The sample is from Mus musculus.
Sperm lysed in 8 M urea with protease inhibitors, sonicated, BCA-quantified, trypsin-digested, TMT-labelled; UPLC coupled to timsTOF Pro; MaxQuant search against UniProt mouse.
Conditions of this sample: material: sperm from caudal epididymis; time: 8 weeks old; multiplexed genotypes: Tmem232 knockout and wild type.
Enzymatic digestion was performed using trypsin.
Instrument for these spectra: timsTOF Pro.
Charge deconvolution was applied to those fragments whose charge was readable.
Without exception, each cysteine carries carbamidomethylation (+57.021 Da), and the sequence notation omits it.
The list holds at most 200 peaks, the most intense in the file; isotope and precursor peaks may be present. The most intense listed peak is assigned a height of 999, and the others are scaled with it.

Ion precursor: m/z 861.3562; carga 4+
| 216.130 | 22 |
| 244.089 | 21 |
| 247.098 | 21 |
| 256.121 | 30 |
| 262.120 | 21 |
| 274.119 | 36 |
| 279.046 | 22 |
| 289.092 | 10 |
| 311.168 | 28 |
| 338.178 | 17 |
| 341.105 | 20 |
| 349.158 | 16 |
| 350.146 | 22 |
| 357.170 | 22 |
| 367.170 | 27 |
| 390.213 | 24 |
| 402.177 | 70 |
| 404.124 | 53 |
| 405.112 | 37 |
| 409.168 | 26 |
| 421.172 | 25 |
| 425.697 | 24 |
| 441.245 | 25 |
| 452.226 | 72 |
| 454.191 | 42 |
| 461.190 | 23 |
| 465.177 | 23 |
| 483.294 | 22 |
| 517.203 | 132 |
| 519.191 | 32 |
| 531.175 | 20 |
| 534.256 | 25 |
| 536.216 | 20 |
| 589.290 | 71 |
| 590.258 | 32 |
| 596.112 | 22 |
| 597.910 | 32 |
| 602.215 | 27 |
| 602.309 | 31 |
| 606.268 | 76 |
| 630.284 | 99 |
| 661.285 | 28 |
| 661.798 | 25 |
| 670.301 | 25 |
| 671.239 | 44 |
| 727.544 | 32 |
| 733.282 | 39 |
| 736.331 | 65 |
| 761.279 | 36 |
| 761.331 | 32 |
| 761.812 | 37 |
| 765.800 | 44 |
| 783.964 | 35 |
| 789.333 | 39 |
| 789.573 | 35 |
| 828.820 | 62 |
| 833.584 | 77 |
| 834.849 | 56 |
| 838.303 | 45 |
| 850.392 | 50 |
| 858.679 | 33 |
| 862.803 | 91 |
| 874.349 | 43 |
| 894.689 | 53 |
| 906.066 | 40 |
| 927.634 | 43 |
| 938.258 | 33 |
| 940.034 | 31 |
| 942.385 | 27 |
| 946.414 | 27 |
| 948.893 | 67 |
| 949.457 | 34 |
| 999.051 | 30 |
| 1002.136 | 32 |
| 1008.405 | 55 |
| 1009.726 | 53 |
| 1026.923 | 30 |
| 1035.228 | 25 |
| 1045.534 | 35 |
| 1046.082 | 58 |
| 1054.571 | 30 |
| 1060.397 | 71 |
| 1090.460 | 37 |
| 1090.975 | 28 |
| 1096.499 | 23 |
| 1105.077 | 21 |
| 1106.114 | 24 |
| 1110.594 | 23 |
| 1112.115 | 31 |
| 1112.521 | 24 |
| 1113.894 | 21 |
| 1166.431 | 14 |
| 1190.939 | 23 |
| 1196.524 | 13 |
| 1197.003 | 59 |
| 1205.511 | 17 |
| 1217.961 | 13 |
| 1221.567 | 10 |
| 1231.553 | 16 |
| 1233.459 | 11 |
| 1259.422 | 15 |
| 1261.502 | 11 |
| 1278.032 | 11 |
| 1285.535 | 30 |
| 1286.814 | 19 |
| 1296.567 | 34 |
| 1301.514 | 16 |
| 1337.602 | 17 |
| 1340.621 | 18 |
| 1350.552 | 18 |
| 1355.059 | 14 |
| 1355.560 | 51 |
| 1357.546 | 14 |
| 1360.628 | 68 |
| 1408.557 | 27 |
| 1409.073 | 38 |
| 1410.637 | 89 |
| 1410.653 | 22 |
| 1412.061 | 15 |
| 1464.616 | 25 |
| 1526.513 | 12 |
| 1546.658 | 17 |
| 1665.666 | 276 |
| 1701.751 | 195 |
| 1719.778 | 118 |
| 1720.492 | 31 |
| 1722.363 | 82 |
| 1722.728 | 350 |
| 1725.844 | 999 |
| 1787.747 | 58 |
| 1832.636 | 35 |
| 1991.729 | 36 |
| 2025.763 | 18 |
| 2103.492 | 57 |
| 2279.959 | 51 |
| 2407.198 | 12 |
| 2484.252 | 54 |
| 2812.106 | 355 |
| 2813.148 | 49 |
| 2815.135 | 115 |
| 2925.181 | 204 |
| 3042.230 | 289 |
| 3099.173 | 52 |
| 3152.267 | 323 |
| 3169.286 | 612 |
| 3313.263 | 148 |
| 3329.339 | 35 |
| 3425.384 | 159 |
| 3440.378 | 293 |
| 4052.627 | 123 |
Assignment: LCQDIDECETGAHQCSEAQTCVNFHGGYR (strong, 90%)
Elemental formula: C138H208N44O52S4; Intensity explained: 21%; Backbone bonds with an ion: 12 of 28; Organism: Mus musculus; Measured neutral mass: 3441.396 Da; Residues the ladder does not order: D6-E7, C8-E9, T10-C21, N23-F24, Y28-R29
Peak annotations: b2 = 274.12, y2 = 338.18, int. TGAH = 367.17, b3 = 402.18, int. CQD = 404.12, y7++ = 425.70, y4 = 452.23, b4 = 517.20, y5 = 589.29, b5 = 630.28, y11-NH3++ = 661.29, y13-NH3++ = 761.33, y7 = 850.39, b7 = 874.35, y16-NH3++ = 948.89, y8 = 949.46, y20 = 2279.96, y24 = 2813.15, y27-NH3 = 3152.27, y27 = 3169.29, y28 = 3329.34